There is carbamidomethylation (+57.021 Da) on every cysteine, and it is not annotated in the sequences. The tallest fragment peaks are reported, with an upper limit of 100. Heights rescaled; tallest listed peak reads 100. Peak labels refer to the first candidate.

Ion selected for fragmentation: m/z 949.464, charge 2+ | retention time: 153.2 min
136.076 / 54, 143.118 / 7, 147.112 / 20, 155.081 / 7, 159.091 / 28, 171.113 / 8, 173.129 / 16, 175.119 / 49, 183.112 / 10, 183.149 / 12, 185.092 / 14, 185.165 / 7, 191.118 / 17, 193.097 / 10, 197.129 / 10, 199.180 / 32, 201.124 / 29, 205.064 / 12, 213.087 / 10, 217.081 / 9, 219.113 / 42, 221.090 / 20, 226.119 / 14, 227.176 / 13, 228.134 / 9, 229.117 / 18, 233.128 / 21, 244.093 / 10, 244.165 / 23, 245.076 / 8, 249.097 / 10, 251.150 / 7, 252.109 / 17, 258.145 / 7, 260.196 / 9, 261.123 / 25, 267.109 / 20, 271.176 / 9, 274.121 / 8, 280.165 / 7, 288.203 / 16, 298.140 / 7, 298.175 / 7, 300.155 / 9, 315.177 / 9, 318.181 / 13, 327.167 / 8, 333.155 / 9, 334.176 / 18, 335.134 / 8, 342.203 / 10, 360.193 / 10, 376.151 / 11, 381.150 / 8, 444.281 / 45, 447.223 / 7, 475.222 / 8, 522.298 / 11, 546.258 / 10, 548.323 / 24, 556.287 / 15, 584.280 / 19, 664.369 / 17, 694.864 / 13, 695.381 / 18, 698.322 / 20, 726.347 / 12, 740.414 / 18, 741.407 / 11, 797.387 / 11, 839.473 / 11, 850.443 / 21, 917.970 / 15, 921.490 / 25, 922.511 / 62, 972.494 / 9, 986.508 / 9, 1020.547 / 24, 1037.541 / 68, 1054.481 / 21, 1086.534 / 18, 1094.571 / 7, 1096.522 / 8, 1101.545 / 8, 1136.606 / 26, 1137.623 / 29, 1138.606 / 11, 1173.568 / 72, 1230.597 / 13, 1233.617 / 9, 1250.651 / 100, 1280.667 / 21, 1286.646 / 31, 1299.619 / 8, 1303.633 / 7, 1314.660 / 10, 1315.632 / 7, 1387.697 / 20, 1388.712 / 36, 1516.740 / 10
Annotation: 1250.651: y11-CH4SO | 1037.541: y9-CH4SO | 922.511: y8-CH4SO | 175.119: y1 | 219.113: b2 | 1136.606: y10-CH4SO | 698.322: b6 | 584.280: b5 | 740.414: y6 | 191.118: a2 | 288.203: y2 | 556.287: a5 | 318.181: b3 | 726.347: y12++ | 839.473: y7 | 797.387: b7 | 522.298: y4 | 1314.660: y11 | 986.508: y8 | 271.176: y2-NH3 | 1101.545: y9 | 447.223: b4
Candidate sequences:
* FAVEHNVDM[+15.9949]VFASFIR (confidence 0.99)
Mods: oxidation on M9
Formula: C87H128N22O24S
Intensity explained: 31%
Backbone bonds with an ion: 12 of 15
Precursor neutral mass: 1896.913 Da
Residues whose order the peaks leave open: F1-A2, F11-A12, S13-F14

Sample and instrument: In terms of species, the sample is from Schistosoma mansoni. Sample conditions: material: male posterior third (back end); time: adult, 45 days after mouse infection; sex: male. Digest: trypsin.